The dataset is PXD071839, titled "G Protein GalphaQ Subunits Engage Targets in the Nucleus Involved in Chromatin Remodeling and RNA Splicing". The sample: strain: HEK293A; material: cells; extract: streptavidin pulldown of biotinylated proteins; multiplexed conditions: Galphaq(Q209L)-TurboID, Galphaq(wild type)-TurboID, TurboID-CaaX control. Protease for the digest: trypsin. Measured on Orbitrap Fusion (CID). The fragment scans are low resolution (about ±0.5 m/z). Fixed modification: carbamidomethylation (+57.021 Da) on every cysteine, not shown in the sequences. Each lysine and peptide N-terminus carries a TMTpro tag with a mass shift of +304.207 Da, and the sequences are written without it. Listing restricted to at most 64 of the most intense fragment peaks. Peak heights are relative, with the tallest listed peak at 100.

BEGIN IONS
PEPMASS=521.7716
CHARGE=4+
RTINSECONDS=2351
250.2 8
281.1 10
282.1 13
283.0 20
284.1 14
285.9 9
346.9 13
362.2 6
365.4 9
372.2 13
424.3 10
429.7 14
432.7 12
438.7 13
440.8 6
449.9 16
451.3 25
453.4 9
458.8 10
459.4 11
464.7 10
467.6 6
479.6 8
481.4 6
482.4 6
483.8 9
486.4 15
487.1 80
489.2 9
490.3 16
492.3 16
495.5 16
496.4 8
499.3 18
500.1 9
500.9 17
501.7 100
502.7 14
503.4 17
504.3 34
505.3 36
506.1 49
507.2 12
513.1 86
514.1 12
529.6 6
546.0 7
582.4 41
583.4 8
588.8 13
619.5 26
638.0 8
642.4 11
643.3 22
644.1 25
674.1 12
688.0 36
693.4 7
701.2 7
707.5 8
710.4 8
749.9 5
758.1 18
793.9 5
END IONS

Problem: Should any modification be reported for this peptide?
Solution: No, there is none to report.

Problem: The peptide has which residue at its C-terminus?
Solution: K, lysine.

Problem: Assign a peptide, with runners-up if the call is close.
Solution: GHAGGSHSNQHQMK [very strong]

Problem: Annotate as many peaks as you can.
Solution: b2^2 at 250.2, b3^2 at 285.9, b1 at 362.2, y1 at 451.3, b2 at 499.3, b12^3 at 501.7, y2 at 582.4, y2 isotope at 583.4, y7^2 at 588.8, b10^2 at 619.5, b11^2 at 688.0, y3-NH3 at 693.4, y3 at 710.4, y11^2 at 758.1

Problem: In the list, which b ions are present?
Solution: b1, b2, b3, b10, b11 and b12.

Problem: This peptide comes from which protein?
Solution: Dystrobrevin alpha (DTNA, Q9Y4J8), residues 274 to 287.